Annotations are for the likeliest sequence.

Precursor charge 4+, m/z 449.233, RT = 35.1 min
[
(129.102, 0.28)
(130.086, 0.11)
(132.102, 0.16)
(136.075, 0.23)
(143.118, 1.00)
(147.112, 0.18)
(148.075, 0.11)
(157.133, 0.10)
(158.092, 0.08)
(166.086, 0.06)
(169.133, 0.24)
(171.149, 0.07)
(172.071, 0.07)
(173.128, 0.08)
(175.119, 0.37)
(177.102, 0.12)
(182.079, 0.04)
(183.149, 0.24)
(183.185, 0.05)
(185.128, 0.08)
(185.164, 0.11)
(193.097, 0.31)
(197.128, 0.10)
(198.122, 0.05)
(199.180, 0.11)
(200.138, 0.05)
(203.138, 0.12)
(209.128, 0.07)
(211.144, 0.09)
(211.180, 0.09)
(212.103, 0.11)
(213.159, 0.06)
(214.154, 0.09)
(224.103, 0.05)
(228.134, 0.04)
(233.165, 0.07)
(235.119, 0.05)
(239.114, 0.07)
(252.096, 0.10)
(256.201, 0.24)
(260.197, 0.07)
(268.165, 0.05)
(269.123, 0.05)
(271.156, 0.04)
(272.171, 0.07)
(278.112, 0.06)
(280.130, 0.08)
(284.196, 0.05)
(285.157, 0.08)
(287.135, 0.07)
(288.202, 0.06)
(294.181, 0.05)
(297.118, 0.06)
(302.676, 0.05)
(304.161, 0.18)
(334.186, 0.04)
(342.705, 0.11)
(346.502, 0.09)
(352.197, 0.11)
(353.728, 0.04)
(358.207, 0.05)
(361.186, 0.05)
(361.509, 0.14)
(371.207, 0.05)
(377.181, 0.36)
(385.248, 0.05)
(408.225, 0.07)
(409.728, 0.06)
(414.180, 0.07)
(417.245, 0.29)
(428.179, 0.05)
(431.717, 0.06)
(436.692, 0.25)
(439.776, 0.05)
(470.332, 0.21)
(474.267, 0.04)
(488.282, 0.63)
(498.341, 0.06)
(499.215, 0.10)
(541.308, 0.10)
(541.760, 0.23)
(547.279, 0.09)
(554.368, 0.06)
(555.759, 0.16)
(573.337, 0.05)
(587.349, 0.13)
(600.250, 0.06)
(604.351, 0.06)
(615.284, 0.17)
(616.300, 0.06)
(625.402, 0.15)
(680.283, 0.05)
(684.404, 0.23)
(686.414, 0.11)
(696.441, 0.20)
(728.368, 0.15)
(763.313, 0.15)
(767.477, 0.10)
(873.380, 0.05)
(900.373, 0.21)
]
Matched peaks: 136.075 (imm. Y); 158.092 (y1-NH3); 175.119 (y1); 193.097 (a1); 209.128 (y3²⁺); 268.165 (PVA internal); 278.112 (b2); 284.196 (VAL internal); 287.135 (y2-NH3); 294.181 (y5²⁺); 304.161 (y2); 342.705 (y6²⁺); 417.245 (y3); 488.282 (y4); 499.215 (b8²⁺); 555.759 (b9²⁺); 587.349 (y5); 600.250 (b5); 684.404 (y6); 763.313 (b6); 900.373 (b7)
Assignment: (cam)-YGAHNYHPLPVALER (0.70) / anything else (0.30)
Precursor neutral mass: 1792.903 Da

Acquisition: Sample details: material: liver. Protein digestion was performed with trypsin. Dissociation method: HCD.